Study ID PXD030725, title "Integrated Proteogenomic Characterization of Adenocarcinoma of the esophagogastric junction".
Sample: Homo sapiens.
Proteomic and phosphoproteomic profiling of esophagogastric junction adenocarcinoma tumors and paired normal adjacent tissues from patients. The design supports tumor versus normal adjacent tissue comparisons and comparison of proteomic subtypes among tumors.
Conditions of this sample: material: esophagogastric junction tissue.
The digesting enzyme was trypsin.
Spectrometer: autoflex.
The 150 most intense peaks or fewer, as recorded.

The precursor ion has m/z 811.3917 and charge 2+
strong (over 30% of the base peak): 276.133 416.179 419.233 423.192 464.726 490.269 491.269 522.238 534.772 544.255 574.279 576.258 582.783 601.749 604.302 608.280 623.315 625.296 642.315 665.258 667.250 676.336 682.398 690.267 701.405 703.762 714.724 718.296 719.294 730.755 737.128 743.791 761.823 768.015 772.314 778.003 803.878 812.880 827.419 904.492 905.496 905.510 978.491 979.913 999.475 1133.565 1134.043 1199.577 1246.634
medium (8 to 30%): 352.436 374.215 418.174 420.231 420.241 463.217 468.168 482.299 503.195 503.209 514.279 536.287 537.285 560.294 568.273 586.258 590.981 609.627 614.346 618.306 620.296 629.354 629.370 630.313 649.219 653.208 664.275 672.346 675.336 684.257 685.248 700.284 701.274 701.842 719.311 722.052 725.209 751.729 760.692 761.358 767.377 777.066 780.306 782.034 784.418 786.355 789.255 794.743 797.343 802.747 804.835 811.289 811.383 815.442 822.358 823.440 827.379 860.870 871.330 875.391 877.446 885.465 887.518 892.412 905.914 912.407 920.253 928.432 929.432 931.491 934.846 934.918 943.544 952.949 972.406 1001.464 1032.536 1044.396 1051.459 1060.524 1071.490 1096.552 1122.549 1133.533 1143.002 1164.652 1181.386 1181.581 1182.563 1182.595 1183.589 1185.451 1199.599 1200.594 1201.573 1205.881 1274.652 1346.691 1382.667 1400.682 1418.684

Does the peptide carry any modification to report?
No.

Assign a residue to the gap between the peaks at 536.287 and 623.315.
The residue matching the gap of 87.028 is serine (S), residue mass 87.032.

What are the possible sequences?
GQETSTNPIASIFAW (high, 99%)

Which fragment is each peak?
{"276.133": "y2", "536.287": "y4", "623.315": "y5", "904.492": "y8", "416.179": "b4", "503.209": "b5", "718.296": "b7", "928.432": "b9", "999.475": "b10", "1199.599": "b12", "676.336": "y6-H2O", "1418.684": "y13-H2O", "700.284": "b7-H2O", "701.274": "b7-NH3", "797.343": "b8-H2O", "1181.581": "b12-H2O", "1182.563": "b12-NH3", "1400.682": "b14-NH3", "719.294": "b7 iso1", "905.496": "y8 iso1", "929.432": "b9 iso1", "1200.594": "b12 iso1"}

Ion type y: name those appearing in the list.
y2, y4, y5 and y8.

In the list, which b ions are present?
b4, b5, b7, b9, b10 and b12.